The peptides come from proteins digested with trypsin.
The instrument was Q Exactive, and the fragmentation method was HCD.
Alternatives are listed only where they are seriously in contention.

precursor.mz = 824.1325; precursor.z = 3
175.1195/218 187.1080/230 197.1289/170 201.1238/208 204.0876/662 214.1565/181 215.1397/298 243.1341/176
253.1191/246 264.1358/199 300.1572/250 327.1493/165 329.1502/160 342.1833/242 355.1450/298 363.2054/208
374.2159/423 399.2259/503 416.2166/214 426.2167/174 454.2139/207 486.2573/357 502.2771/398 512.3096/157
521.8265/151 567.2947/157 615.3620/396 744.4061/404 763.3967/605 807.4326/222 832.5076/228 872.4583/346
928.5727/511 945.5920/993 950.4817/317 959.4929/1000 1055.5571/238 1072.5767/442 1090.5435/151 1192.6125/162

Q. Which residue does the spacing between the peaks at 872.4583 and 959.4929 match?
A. Taking the difference yields 87.0346, in agreement with serine (S), residue mass 87.0320.

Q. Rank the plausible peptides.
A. QILGIHGLLPPC(cam)VISQEIQAQR - high, 99%

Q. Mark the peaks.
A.
y1 175.1195
internal IS 201.1238
a2 214.1565
internal EI-CO 215.1397
internal EI 243.1341
internal PPC(cam) 355.1450
y3 374.2159
internal PPC(cam)V 454.2139
y4 502.2771
b10++ 521.8265
internal PPC(cam)VI 567.2947
y5 615.3620
y6 744.4061
y13++ 763.3967
b8 832.5076
y7 872.4583
b9-NH3 928.5727
b9 945.5920
y8 959.4929
y9-NH3 1055.5571
y9 1072.5767

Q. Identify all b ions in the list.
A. b8, b9 and b10.

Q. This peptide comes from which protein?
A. Malic enzyme (NEMVEDRAFT_v1g173675, A7SRZ0), residues 36 to 57; number of other genes with the same peptide: 1.